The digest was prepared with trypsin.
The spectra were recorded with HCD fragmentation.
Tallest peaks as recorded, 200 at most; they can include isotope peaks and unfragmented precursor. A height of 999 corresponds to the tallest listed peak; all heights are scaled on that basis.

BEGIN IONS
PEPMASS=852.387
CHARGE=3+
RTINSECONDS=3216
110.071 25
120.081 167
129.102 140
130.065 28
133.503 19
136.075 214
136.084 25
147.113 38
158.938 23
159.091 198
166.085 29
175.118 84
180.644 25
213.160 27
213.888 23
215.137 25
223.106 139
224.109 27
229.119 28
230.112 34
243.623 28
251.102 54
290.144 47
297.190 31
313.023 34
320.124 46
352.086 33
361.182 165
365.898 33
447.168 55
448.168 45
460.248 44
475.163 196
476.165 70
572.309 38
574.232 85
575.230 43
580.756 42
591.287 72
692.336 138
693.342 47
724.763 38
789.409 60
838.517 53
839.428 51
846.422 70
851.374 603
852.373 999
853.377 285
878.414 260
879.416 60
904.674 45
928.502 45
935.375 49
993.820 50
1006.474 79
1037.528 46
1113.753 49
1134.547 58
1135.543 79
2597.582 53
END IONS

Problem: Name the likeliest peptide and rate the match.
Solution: SYSYYVEVSTNQQQWTMVADR (prob. 0.99)

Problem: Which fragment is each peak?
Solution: 136.075 -> immonium Y, 159.091 -> immonium W, 175.118 -> y1, 223.106 -> a2, 224.109 -> a2 isotope, 229.119 -> internal VE, 251.102 -> b2, 290.144 -> y2, 320.124 -> b3-H2O, 361.182 -> y3, 460.248 -> y4, 591.287 -> y5, 692.336 -> y6, 693.342 -> y6 isotope, 878.414 -> y7, 879.416 -> y7 isotope, 1006.474 -> y8

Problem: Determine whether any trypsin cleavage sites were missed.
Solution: No missed sites.

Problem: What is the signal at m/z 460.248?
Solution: It is y4 at m/z 460.248: the last 4 residues (VADR), charge 1+.